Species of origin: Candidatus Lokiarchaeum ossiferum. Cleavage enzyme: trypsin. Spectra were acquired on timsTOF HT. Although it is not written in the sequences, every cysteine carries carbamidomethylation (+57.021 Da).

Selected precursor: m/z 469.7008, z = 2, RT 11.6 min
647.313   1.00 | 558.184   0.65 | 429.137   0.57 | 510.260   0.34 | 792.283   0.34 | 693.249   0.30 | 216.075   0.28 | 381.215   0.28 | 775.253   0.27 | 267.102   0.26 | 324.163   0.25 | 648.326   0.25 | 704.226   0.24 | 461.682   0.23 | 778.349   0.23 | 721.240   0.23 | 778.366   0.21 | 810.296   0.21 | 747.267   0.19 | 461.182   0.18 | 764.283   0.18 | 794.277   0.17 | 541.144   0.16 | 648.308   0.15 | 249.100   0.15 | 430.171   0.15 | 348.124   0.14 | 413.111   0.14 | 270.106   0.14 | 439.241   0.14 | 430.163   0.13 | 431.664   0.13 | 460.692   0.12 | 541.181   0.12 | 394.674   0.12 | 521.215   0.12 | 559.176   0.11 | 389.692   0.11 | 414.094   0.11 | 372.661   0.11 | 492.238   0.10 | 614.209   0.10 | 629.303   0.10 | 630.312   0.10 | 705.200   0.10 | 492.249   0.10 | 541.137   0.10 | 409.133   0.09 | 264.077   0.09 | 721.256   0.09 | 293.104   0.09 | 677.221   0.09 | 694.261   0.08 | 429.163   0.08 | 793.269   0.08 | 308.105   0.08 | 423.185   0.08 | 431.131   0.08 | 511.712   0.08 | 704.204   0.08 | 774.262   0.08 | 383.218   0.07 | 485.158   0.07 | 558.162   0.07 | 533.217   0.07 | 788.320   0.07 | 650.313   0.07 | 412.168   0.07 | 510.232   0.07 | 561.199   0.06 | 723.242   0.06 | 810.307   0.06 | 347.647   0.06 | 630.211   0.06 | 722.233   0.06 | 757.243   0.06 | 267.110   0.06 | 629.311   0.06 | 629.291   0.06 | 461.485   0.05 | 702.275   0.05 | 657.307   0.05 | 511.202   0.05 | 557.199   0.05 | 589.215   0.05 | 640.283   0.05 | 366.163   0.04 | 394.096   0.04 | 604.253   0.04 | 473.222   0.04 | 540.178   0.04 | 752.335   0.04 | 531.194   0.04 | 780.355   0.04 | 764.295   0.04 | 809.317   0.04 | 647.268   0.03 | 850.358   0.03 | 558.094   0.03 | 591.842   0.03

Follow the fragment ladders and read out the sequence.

At charge 2+, a precursor m/z of 469.7008 gives a neutral mass of 937.387 Da.

Starting from water plus a proton (19.018), the y series reads from the C-terminus:
y 381.215: +362.197 = an unassigned stretch
y 510.260: +129.045 = E
y 647.313: +137.053 = H
y 778.349: +131.036 = M
Subtracting the last y ion from MH+: 160.05 = C(+57.02)

For the b series, read from the N-terminus and start from a proton (1.007):
b 429.137: +428.130 = an unassigned stretch
b 558.184: +129.047 = E
b 721.240: +163.056 = Y
b 792.283: +71.043 = A
Interval from the last b ion to the full peptide (MH+ less H2O): 128.10 = K

Assigned peptide CMHEYAK, theoretical mass 937.379 Da.

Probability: 99%
Matched peaks:
y3: 381.215
y4: 510.260
y5: 647.313
y5²⁺: 324.163
y6: 778.349
b3: 429.137
b4: 558.184
b5: 721.240
b6: 792.283
y4-H2O: 492.249
y5-H2O: 629.303
b4-H2O: 540.178
b6-H2O: 774.262
a5: 693.249
precursor-H2O²⁺: 460.692
precursor-NH3²⁺: 461.182
int HEY: 430.171